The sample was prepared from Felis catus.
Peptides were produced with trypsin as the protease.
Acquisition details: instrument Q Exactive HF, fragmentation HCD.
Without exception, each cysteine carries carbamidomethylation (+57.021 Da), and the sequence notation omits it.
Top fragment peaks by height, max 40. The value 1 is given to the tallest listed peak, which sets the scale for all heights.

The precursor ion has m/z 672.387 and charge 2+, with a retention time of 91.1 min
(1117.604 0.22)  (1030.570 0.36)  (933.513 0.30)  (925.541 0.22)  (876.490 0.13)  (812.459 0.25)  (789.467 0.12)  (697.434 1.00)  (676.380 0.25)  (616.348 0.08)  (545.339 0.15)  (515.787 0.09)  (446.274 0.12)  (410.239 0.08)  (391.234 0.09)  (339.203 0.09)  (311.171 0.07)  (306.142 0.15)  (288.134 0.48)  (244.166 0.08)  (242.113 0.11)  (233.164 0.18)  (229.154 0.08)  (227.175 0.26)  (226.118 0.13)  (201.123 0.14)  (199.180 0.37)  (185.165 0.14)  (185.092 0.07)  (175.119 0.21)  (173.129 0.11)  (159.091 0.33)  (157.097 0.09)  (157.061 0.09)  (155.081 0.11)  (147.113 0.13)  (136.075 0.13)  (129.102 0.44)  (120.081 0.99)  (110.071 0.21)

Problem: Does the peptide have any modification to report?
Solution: No, nothing to report.

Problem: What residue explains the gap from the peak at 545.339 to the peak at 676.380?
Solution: The residue mass of methionine (M) is 131.040, which matches the gap of 131.041.

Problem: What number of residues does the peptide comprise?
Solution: Length: 13 residues.

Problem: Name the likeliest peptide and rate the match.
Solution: LLSPGSLMVLSAR
Probability correct: 99%

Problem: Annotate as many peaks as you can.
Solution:
ion	m/z
y1+	175.12
a2+	199.18
b2+	227.18
int SPG	242.11
y4+	446.27
y10++	515.79
y5+	545.34
y6+	676.38
y7+	789.47
y8+	876.49
y9+	933.51
y10+	1030.57
y11+	1117.60

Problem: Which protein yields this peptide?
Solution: Sepiapterin reductase (SPR, A0ABI7XKL8), residues 36 to 48.

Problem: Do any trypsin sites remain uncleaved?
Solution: Missed cleavages: none.

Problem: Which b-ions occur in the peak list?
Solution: b2.

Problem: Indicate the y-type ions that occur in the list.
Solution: y1, y4, y5, y6, y7, y8, y9, y10 and y11.